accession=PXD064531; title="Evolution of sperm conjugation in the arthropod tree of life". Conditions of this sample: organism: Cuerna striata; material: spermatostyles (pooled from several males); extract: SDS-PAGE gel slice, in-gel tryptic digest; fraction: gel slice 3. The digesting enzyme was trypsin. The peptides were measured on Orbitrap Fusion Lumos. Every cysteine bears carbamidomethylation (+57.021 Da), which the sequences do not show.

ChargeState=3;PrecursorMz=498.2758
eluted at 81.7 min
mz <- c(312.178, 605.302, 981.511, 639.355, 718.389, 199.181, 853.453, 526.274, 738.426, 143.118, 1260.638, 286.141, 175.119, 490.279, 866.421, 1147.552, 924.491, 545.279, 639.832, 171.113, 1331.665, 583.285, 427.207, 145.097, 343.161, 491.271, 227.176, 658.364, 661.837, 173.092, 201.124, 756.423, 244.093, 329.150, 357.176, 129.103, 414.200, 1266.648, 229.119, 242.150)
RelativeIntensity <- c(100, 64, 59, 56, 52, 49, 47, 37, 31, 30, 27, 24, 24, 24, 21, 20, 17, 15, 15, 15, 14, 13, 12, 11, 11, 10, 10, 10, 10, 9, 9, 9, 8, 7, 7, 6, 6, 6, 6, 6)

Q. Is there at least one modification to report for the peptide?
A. Nope.

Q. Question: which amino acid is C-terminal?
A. R = arginine.

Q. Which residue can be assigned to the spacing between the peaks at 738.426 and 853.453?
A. The match is aspartate (D): gap 115.027, residue mass 115.027.

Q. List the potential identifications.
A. LLGDLGADVIVDHR
Probability: 99%
Next best: none in contention

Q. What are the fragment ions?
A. y1 +R at 175.119 | y2 +H at 312.178 | y3 +D at 427.207 | y4 +V at 526.274 | y5 +I at 639.355 | y6 +V at 738.426 | y7 +D at 853.453 | y8 +A at 924.491 | y9 +G at 981.511 | y12 +GDL at 1266.648 | b2 +LL at 227.176 | a2 at 199.181 | int LG-CO at 143.118 | int LG at 171.113 | int DL-CO at 201.124 | int DL at 229.119 | int LGA at 242.150 | int GAD at 244.093 | int LGD at 286.141 | int GDLG at 343.161 | int DLGA at 357.176

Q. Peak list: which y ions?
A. y1, y2, y3, y4, y5, y6, y7, y8, y9 and y12.

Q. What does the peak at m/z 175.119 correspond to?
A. Peak at m/z 175.119, assigned y1: the last residue (R), charge 1+.

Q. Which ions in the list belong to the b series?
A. b2.

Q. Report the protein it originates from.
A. Enoyl reductase (ER) domain-containing protein (g.39783, A0A1B6EYR4, Cuerna arida), residues 221 to 234.